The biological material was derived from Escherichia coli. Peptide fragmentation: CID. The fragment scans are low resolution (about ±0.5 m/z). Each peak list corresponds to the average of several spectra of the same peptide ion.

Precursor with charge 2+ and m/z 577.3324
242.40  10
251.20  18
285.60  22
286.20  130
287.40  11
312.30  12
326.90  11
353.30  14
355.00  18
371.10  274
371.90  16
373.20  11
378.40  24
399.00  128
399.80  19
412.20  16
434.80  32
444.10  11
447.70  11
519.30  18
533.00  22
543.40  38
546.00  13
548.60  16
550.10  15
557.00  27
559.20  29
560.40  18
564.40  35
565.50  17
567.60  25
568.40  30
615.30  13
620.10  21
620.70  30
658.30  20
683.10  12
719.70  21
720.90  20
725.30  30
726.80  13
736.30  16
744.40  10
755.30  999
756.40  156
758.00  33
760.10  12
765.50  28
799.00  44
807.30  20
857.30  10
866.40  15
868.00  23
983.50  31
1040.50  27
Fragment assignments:
mz,ion
543.40,y5
658.30,y6
755.30,y7
378.40,y7^2
434.80,y8^2
983.50,y9
1040.50,y10
286.20,b3
399.00,b4
371.10,a4
568.40,parent-H2O^2
756.40,y7 iso1
Potential peptides:
* IGDIPDALLAR, probability 99%
Mods: none
Chemical formula: C51H88N14O16
Explained intensity: 70%
Bonds covered: 6 of 10
From protein: Uncharacterized sugar kinase YegV (yegV, P76419)
Protein positions: 181-191
Taxon: Escherichia coli
Residues the ladder does not order: A7-R11